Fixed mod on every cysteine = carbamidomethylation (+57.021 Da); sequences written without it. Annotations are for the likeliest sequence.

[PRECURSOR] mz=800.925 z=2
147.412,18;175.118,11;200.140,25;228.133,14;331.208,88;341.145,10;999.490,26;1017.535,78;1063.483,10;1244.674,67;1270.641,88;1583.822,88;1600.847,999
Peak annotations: precursor 1600.85, y3 331.21, b11 1270.64, y9 1017.54, y11 1244.67, a2 200.14, b2 228.13, y1 175.12
Sequences that fit:
* NLEARPVVFEDVGR [0.90]
Mods: none
Explained intensity: 90%
Bonds covered: 5 of 13
Neutral mass: 1599.835 Da

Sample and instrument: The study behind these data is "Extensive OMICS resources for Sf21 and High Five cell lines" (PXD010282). Species listed for the study: Spodoptera frugiperda and Trichoplusia ni. Experimental condition: strain: High Five; material: cells; extract: tryptic peptides, high pH reversed-phase prefractionated; method: MaxQuant Andromeda peak list, HCD FTMS. The digest was prepared with trypsin. Where isotope peaks gave a fragment's charge, it was converted to its singly charged m/z.